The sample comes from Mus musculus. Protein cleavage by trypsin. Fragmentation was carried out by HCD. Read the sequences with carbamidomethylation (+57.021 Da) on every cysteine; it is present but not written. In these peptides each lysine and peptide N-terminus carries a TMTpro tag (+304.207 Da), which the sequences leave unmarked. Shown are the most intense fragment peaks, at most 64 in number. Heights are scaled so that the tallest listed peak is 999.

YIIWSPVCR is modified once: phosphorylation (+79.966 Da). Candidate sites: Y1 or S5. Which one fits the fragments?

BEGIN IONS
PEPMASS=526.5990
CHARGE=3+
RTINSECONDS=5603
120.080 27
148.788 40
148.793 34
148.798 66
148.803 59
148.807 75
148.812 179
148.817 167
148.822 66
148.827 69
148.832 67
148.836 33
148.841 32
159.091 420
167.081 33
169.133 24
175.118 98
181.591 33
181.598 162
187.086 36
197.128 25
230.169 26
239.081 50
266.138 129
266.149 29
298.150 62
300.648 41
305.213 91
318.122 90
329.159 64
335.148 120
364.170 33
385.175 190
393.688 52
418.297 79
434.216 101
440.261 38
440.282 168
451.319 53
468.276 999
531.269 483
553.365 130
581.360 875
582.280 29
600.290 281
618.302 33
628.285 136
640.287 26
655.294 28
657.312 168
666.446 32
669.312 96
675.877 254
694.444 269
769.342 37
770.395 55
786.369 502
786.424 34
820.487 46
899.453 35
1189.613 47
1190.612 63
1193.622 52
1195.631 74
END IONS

Modification at S5 explains b1 at 468.276, b2 at 581.360 and b3 at 694.444; modification at Y1 does not. YIIWS(ph)PVCR, modified at S5.

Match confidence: 99%
Fragment matches:
imm. W 159.09
internal PV-CO 169.13
y1 175.12
internal PV 197.13
y4++ 266.14
y5-H3PO4++ 300.65
cleaved tag 305.21
y2-NH3 318.12
y2 335.15
y6-H3PO4++ 393.69
y3 434.22
a1 440.28
b1 468.28
y4 531.27
a2 553.37
b2 581.36
y5-H3PO4 600.29
a3 666.45
b3 694.44
y6-H3PO4 786.37
y7-H3PO4 899.45